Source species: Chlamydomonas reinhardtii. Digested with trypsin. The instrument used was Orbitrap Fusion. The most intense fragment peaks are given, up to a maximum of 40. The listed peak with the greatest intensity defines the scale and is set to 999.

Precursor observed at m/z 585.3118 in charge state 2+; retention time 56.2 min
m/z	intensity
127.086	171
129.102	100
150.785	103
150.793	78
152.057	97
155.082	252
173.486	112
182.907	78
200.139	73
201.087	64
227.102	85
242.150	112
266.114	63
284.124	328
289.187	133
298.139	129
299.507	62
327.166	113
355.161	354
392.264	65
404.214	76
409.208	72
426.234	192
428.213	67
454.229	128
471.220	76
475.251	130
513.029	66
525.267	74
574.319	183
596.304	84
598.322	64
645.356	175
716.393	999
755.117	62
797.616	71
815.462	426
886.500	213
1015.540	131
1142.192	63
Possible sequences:
1) GPEAVAAVADAAK	very strong, 99%
Formula: C50H84N14O18
Mass error: +0.2 ppm
Protein match: Uncharacterized protein (CHLRE_02g143650v5, A0A2K3E3Z3)
Protein's organism: Chlamydomonas reinhardtii
Residues whose order the peaks leave open: G1-P2, A11-K13
Peak labels:
289.187	y3
404.214	y4
475.251	y5
574.319	y6
645.356	y7
716.393	y8
815.462	y9
886.500	y10
1015.540	y11
155.082	b2
284.124	b3
355.161	b4
454.229	b5
525.267	b6
596.304	b7
129.102	y1-H2O
200.139	y2-H2O
266.114	b3-H2O
127.086	a2
327.166	a4
426.234	a5
201.087	int(EA)
227.102	int(PE)
242.150	int(AVA)
298.139	int(PEA)